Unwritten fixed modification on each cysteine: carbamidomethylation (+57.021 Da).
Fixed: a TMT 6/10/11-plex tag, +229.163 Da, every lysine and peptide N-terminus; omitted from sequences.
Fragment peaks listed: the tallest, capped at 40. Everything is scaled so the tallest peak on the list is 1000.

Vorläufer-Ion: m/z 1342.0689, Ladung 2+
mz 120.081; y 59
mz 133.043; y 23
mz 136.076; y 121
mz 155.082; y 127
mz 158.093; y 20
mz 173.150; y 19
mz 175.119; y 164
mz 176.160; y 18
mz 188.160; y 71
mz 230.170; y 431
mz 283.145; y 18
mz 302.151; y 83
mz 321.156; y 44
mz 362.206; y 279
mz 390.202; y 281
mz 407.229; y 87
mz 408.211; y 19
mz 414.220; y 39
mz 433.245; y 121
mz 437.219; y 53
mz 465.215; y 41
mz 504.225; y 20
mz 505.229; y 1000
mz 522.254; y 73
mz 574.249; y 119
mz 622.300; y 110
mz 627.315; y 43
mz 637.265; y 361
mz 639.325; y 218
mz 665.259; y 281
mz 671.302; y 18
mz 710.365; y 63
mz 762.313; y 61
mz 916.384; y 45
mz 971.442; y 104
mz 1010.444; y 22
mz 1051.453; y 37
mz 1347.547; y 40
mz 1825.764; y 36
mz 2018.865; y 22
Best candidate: CDCPPGYSGLSCETCAPGFYR
Confidence: very strong, 99%
Modifications: only the fixed ones | Molecular formula: C110[13C]4H168N29[15N]O37S4 | Theoretical neutral mass: 2682.1174 Da | Explained intensity: 83% | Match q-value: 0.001 | Observed mass: 2682.123 Da | Stretches of unproven order: P5-G6, Y7-L10, S11-E13, T14-C15, P17-Y20
Assignments: {"y(1)": 175.119, "y(5)": 639.325, "y(6)": 710.365, "y(8)": 971.442, "y(11)": 1347.547, "y(18)": 2018.865, "b(1)": 390.202, "b(2)": 505.229, "b(3)": 665.259, "b(4)": 762.313, "b(6)": 916.384, "y(1)-NH3": 158.093, "y(2)-NH3": 321.156, "y(5)-NH3": 622.300, "a(1)": 362.206, "a(3)": 637.265, "int. PG": 155.082, "int. PGF": 302.151, "int. PGFY": 465.215, "immonium F": 120.081, "immonium C(cam)": 133.043, "immonium Y": 136.076, "whole tag": 230.170}

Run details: Organism of origin: Mus musculus. The sample: strain: C57BL/6 background; material: tibialis anterior muscle; health: mixed: healthy and Duchenne muscular dystrophy models; time: 16 weeks of age; multiplexed genotypes: wild type, mdx, mdx52 (3 mice each); fraction: IEF fraction 33. Protease: trypsin. Spectra were acquired by HCD fragmentation; the instrument was Q Exactive.